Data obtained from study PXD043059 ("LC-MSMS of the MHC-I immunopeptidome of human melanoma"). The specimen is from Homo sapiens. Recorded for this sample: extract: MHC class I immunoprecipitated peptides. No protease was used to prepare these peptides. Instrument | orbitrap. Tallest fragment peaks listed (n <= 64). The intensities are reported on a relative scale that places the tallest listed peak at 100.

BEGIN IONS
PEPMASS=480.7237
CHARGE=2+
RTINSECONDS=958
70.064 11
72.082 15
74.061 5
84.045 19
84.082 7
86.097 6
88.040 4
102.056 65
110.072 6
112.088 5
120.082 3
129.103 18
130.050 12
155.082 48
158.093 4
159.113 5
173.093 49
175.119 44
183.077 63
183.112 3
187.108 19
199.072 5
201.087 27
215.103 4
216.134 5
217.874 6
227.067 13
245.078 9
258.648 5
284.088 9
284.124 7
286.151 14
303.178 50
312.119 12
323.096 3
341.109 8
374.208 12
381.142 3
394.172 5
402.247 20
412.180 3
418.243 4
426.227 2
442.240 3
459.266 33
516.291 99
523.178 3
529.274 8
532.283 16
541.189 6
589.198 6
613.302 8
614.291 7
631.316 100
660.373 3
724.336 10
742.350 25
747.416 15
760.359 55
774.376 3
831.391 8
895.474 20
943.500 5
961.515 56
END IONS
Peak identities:
* 175.119 = y(1) +R
* 303.178 = y(2) +Q
* 402.247 = y(3) +V
* 459.266 = y(4) +G
* 516.291 = y(5) +G
* 258.648 = y(5)++
* 631.316 = y(6) +D
* 760.359 = y(7) +E
* 831.391 = y(8) +A
* 201.087 = b(2) +EA
* 158.093 = y(1)-NH3
* 286.151 = y(2)-NH3
* 442.240 = y(4)-NH3
* 613.302 = y(6)-H2O
* 614.291 = y(6)-NH3
* 742.350 = y(7)-H2O
* 183.077 = b(2)-H2O
* 312.119 = b(3)-H2O
* 541.189 = b(6)-H2O
* 102.056 = a(1)
* 173.093 = a(2)
* 227.067 = internal-ED-H2O
* 245.078 = internal-ED
* 72.082 = Imm-V
* 84.045 = Imm-E-H2O
* 88.040 = Imm-D
* 112.088 = Imm-R-NH3
Top hit: EAEDGGVQR
Assignment confidence: 99%
Formula: C37H61N13O17
Theoretical neutral mass: 959.4308 Da
Precursor error: +2.1 ppm
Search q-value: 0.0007
From protein: E3 ubiquitin-protein ligase Jade-2 (JADE2, Q9NQC1)
Observed mass: 959.433 Da
Residues whose order the peaks leave open: none